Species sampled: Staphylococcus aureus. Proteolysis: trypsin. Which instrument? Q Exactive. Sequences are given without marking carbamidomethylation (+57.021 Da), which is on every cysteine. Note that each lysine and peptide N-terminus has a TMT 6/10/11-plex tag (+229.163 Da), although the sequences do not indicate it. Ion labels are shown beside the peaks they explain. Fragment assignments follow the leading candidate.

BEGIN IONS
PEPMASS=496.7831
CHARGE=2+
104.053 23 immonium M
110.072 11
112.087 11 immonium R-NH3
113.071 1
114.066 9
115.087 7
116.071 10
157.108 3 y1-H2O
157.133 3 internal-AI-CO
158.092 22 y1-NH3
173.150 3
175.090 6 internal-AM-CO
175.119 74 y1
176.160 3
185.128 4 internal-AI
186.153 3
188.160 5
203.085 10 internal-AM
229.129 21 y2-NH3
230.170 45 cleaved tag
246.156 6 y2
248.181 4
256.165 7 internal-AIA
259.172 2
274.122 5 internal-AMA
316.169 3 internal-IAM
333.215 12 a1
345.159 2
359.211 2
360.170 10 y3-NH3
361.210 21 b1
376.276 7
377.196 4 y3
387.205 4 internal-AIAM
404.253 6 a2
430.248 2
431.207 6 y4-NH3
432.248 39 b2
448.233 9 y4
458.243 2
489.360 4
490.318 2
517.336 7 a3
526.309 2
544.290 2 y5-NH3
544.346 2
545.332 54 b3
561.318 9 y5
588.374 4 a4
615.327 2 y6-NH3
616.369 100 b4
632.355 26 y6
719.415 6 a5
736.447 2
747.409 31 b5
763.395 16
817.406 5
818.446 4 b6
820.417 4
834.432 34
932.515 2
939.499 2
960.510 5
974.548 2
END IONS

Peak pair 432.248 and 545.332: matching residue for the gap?
The observed gap, 113.084, agrees with the residue mass of leucine or isoleucine (L/I), 113.084.

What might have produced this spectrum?
MAIAMAR (confidence 99%)

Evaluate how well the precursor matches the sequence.
By calculation the m/z is 496.7828, which means an error of +0.7 ppm.

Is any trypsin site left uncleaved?
No, none.

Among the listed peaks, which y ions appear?
y1, y2, y3, y4, y5 and y6.